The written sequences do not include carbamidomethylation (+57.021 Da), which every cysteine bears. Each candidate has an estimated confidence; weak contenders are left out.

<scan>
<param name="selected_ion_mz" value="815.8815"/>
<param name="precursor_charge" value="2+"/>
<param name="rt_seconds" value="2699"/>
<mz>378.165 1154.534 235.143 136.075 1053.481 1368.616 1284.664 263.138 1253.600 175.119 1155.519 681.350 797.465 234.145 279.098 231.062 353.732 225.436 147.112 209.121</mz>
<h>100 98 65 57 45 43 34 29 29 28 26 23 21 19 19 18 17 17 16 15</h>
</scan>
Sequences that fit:
1. VYDVTDQESYANVK (confidence 0.90)
PTMs: none | Molecular formula: C71H107N17O27 | Share of listed intensity explained: 73% | Bonds covered: 6 of 13 | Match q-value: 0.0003 | Precursor neutral mass: 1629.748 Da | Residues whose order the peaks leave open: V1-Y2, D6-E8, S9-V13
Assignments:
136.075 → Y immonium
147.112 → y1
235.143 → a2
263.138 → b2
279.098 → internal-YD
378.165 → b3
681.350 → y6
1053.481 → y9
1154.534 → y10
1253.600 → y11
1368.616 → y12

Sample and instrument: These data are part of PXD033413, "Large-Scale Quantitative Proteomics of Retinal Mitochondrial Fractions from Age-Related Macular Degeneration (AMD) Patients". This sample is of Homo sapiens origin. Sample conditions: material: retinal pigment epithelium, organelle-enriched fraction; clinical group: early AMD (Minnesota Grading System stage 2). The peptides come from proteins digested with trypsin. These spectra were measured on Orbitrap Fusion Lumos.